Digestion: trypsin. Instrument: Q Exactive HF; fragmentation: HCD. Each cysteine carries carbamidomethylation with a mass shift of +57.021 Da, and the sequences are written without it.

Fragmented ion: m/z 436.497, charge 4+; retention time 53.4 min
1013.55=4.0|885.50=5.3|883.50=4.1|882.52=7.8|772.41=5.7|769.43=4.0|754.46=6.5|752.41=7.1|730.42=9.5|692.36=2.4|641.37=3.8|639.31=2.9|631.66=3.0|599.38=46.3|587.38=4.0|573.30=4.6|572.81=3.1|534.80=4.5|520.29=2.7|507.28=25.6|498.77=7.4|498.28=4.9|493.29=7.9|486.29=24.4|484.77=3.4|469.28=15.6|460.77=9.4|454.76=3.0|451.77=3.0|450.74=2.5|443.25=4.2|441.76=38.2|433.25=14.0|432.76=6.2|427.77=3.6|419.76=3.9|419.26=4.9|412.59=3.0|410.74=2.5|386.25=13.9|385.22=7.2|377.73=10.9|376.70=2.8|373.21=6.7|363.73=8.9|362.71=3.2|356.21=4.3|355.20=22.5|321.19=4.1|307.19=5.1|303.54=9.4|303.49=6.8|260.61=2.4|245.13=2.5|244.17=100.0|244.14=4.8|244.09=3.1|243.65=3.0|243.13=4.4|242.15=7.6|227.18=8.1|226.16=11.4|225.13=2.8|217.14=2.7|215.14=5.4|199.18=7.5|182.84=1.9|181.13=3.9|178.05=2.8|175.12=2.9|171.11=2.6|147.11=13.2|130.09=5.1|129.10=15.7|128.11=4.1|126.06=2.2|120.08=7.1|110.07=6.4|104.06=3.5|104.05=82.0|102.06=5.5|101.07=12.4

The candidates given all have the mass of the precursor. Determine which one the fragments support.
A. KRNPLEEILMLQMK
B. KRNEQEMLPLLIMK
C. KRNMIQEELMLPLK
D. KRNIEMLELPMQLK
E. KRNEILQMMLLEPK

KRNEILQMMLLEPK, labeled E. Compare the matched b and y ions: 1 for A, 1 for B, 2 for C, 6 for D and 16 for E.

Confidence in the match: 0.99
Peak identities: y2 at 244.17 | imm(M) at 104.05 | y5 at 599.38 | b7++ at 441.76 | b8++ at 507.28 | y4 at 486.29 | y3-H2O at 355.20 | y1-H2O at 129.10 | b7-NH3++ at 433.25 | y1 at 147.11 | imm(Q) at 101.07 | y2-H2O at 226.16 | b6++ at 377.73 | y6 at 730.42 | internal IL at 227.18 | b7 at 882.52 | internal LQ at 242.15 | internal IL-CO at 199.18 | b8-NH3++ at 498.77 | y3 at 373.21 | b6 at 754.46 | b7-H2O++ at 432.76 | imm(E) at 102.06 | internal EI-CO at 215.14 | y1-NH3 at 130.09 | b8-H2O++ at 498.28 | internal EI at 243.13 | b5++ at 321.19 | b8 at 1013.55 | b5 at 641.37 | b9++ at 572.81 | internal NE at 244.09 | y4++ at 243.65 | internal ML-CO at 217.14 | internal ML at 245.13